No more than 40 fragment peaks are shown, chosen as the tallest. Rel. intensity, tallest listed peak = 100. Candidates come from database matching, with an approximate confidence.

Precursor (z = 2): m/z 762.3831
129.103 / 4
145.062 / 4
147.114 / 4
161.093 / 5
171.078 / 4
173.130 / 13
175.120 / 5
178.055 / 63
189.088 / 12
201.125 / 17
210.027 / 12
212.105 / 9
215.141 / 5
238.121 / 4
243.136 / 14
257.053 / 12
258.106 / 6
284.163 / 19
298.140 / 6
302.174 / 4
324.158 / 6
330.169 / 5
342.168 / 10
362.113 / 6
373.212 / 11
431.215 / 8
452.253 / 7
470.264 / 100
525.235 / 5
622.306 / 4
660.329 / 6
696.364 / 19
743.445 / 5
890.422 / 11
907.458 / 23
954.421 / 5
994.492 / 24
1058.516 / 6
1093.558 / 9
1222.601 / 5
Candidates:
#1 TSLEVSPNPEPPEK (99%)
Modifications: none
Elemental formula: C66H106N16O25
Error: +0.1 ppm
Share of listed intensity explained: 68%
Cleavages seen: 9 of 13
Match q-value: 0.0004
Organism: Homo sapiens
Marked peaks: 129.103 = y1-H2O+, 147.114 = y1+, 161.093 = a2+, 171.078 = b2-H2O+, 173.130 = internal SL-CO, 189.088 = b2+, 201.125 = internal SL, 212.105 = internal PN, 215.141 = internal LE-CO, 243.136 = internal LE, 284.163 = b3-H2O+, 302.174 = b3+, 324.158 = internal PEP, 330.169 = internal SLE, 373.212 = y3+, 431.215 = b4+, 452.253 = y4-H2O+, 470.264 = y4+, 696.364 = y6+, 890.422 = y8-NH3+, 907.458 = y8+, 994.492 = y9+, 1093.558 = y10+, 1222.601 = y11+

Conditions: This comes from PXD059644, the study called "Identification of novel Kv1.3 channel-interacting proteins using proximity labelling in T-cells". Organism(s): Homo sapiens. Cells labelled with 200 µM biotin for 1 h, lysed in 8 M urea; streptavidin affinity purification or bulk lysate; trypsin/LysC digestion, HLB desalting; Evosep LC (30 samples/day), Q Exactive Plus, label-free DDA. Sample details: strain: Jurkat clone E6-1; material: cells; medium: RPMI-1640 with 10% FBS. The protein sample was treated with trypsin for digestion. Processing: isotope clusters collapsed and converted to charge 1; other peaks left as measured.